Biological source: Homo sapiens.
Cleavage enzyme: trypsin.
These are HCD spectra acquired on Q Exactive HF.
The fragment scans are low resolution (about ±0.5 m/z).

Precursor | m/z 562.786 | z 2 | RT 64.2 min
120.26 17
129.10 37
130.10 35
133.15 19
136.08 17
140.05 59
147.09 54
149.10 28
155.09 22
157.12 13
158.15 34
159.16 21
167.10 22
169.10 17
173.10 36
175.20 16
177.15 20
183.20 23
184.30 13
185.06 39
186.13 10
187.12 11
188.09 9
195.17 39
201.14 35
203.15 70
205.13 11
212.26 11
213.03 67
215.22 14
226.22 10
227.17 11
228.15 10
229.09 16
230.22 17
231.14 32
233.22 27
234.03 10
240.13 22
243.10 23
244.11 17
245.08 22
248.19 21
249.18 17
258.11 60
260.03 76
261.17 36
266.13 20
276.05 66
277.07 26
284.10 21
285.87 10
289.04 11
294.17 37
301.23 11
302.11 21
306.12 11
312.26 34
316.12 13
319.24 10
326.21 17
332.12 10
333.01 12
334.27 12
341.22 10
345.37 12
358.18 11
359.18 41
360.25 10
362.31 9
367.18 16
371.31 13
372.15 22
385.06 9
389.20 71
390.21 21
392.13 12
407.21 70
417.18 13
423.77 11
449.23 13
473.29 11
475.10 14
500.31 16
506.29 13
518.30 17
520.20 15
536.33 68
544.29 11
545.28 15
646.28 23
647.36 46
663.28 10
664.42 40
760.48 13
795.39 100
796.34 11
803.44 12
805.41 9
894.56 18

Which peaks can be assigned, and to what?
260.03 = b2, 389.20 = y3, 276.05 = y2, 147.09 = y1, 359.18 = b3, 129.10 = y1-H2O, 243.10 = b2-NH3, 372.15 = y3-NH3, 390.21 = y3 iso1, 506.29 = b4, 341.22 = b3-H2O, 360.25 = b3 iso1

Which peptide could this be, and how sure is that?
KMVM[+15.9949]ETIEK
Confidence: 0.98

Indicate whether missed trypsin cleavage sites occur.
1 skipped, after K1.

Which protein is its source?
Splicing factor 3B subunit 1 (SF3B1, O75533), residues 866 to 874.

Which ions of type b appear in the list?
b2, b3 and b4.

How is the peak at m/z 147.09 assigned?
The ion y1 gives the peak at m/z 147.09; it corresponds to the last residue (K), charge 1+.